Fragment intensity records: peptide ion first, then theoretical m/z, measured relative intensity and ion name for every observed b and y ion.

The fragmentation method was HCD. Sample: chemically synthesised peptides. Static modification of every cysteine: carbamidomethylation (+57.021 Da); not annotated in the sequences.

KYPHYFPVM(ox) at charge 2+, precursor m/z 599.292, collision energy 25
(1069.481,12) <y8>
(1032.530,71) <b8>
(933.462,7) <b7>
(906.418,57) <y7>
(836.409,66) <b6>
(809.365,11) <y6>
(689.341,26) <b5>
(672.306,13) <y5>
(526.277,19) <b4>
(516.769,29) <b8++>
(509.243,41) <y4>
(467.235,29) <b7++>
(418.708,8) <b6++>
(389.218,3) <b3>
(362.174,100) <y3>
(345.174,1) <b5++>
(292.166,20) <b2>
(265.122,12) <y2>
(166.053,95) <y1>

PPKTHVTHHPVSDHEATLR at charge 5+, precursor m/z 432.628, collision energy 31
(1124.569,5) <y10>
(1027.517,5) <y9>
(928.448,18) <y8>
(898.489,4) <b8>
(841.416,5) <y7>
(726.389,15) <y6>
(717.368,9) <b13++>
(631.318,7) <y11++>
(612.975,4) <y16+++>
(589.330,64) <y5>
(579.292,7) <y15+++>
(562.788,45) <y10++>
(518.278,15) <b9++>
(514.262,29) <y9++>
(478.581,9) <b13+++>
(464.728,36) <y8++>
(460.288,100) <y4>
(449.748,13) <b8++>
(440.239,9) <b12+++>
(421.212,16) <y7++>
(411.228,2) <b11+++>
(389.251,44) <y3>
(381.219,4) <b7++>
(375.528,20) <y10+++>
(363.698,27) <y6++>
(345.854,4) <b9+++>
(330.695,4) <b6++>
(288.203,13) <y2>
(281.161,2) <b5++>
(175.119,47) <y1>

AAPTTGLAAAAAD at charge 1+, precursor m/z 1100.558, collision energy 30
(967.521,5) <b12>
(958.484,17) <y11>
(896.484,19) <b11>
(825.446,60) <b10>
(754.409,93) <b9>
(683.372,97) <b8>
(612.335,100) <b7>
(499.251,17) <b6>
(341.182,5) <b4>
(240.134,3) <b3>
(143.081,4) <b2>

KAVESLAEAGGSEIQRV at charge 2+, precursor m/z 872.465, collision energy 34
(1615.829,3) <y16>
(1544.792,3) <y15>
(1445.723,21) <y14>
(1316.680,45) <y13>
(1229.648,35) <y12>
(1116.564,100) <y11>
(1045.527,66) <y10>
(1013.526,3) <b11>
(916.485,79) <y9>
(899.483,10) <b9>
(845.448,60) <y8>
(828.446,14) <b8>
(813.926,7) <b16++>
(788.426,14) <y7>
(731.405,7) <y6>
(699.404,14) <b7>
(644.373,4) <y5>
(628.366,17) <b6>
(515.330,11) <y4>
(428.250,15) <b4>
(402.246,11) <y3>
(299.208,27) <b3>
(274.187,8) <y2>
(200.139,14) <b2>

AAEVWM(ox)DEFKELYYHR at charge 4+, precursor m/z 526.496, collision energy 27
(1008.526,2) <y7>
(916.427,10) <y13++>
(880.431,9) <y6>
(866.893,54) <y12++>
(773.853,53) <y11++>
(751.389,11) <y5>
(700.336,36) <y10++>
(677.980,7) <y15+++>
(654.301,11) <y14+++>
(642.822,8) <y9++>
(638.305,35) <y4>
(611.287,43) <y13+++>
(578.264,100) <y12+++>
(557.272,10) <b5>
(516.238,14) <y11+++>
(504.767,8) <y7++>
(475.241,30) <y3>
(467.226,5) <y10+++>
(440.719,3) <y6++>
(385.870,3) <y8+++>
(376.198,8) <y5++>
(371.193,5) <b4>
(319.656,8) <y4++>
(312.178,11) <y2>
(272.124,37) <b3>
(238.124,4) <y3++>
(175.119,9) <y1>
(156.593,1) <y2++>
(143.081,79) <b2>

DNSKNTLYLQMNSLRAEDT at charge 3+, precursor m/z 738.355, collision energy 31
(1277.615,12) <y11>
(1177.585,11) <b10>
(1164.531,40) <y10>
(1049.526,20) <b9>
(1047.500,11) <b18++>
(1036.473,86) <y9>
(989.986,9) <b17++>
(936.442,81) <b8>
(925.465,4) <b16++>
(905.432,100) <y8>
(889.946,14) <b15++>
(791.389,42) <y7>
(773.379,79) <b7>
(755.354,19) <b13++>
(704.357,27) <y6>
(660.295,36) <b6>
(654.816,5) <b11++>
(639.311,4) <y11++>
(591.273,34) <y5>
(589.296,7) <b10++>
(559.247,11) <b5>
(525.267,13) <b9++>
(518.740,4) <y9++>
(468.725,22) <b8++>
(453.220,3) <y8++>
(445.204,5) <b4>
(435.172,2) <y4>
(387.193,15) <b7++>
(330.651,3) <b6++>
(317.109,5) <b3>
(235.092,33) <y2>
(230.077,13) <b2>
(120.066,34) <y1>

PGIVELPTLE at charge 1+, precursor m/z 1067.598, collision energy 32
(807.461,15) <b8>
(706.413,5) <b7>
(609.361,62) <b6>
(572.329,13) <y5>
(496.277,100) <b5>
(459.245,43) <y4>
(367.234,45) <b4>
(268.166,67) <b3>
(261.145,6) <y2>
(155.081,27) <b2>

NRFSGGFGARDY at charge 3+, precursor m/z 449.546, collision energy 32
(842.379,2) <y8>
(823.385,1) <b8>
(785.358,3) <y7>
(766.363,3) <b7>
(728.336,9) <y6>
(619.295,72) <b6>
(583.279,4) <b11++>
(581.268,100) <y5>
(562.273,10) <b5>
(524.246,16) <y4>
(505.252,5) <b4>
(453.209,10) <y3>
(364.672,2) <y6++>
(297.108,2) <y2>
(291.138,1) <y5++>
(271.151,6) <b2>
(182.081,3) <y1>

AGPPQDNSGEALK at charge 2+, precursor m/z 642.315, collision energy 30
(1058.511,25) <y10>
(961.458,3) <y9>
(833.400,4) <y8>
(718.373,3) <y7>
(606.796,4) <y12++>
(604.330,1) <y6>
(578.286,100) <y11++>
(529.759,11) <y10++>
(331.234,3) <y3>
(323.171,2) <b4>
(260.197,2) <y2>
(226.119,4) <b3>
(147.113,4) <y1>

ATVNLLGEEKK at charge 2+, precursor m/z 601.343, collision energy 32
(1029.594,42) <y9>
(930.525,100) <y8>
(816.483,47) <y7>
(703.398,88) <y6>
(612.372,1) <b6>
(590.314,82) <y5>
(565.824,16) <y10++>
(533.293,6) <y4>
(515.301,30) <y9++>
(499.287,17) <b5>
(465.766,12) <y8++>
(408.745,1) <y7++>
(404.250,14) <y3>
(386.203,13) <b4>
(275.208,22) <y2>
(272.160,3) <b3>
(173.092,34) <b2>
(147.113,11) <y1>

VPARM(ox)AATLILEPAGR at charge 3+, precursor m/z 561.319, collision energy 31
(1040.610,17) <y10>
(969.573,8) <y9>
(927.508,44) <b9>
(868.525,9) <y8>
(814.424,23) <b8>
(791.940,7) <y15++>
(755.441,39) <y7>
(743.414,4) <y14++>
(713.376,6) <b7>
(642.357,100) <y6>
(529.273,52) <y5>
(520.800,5) <b10++>
(464.258,21) <b9++>
(407.716,9) <b8++>
(400.230,98) <y4>
(357.192,4) <b7++>
(303.178,4) <y3>
(232.140,3) <y2>
(200.619,11) <y4++>
(197.128,2) <b2>
(175.119,5) <y1>

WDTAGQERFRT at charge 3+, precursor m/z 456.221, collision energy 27
(590.789,100) <y10++>
(533.275,65) <y9++>
(482.752,25) <y8++>
(447.233,10) <y7++>
(302.114,4) <b2>
(290.172,1) <y4++>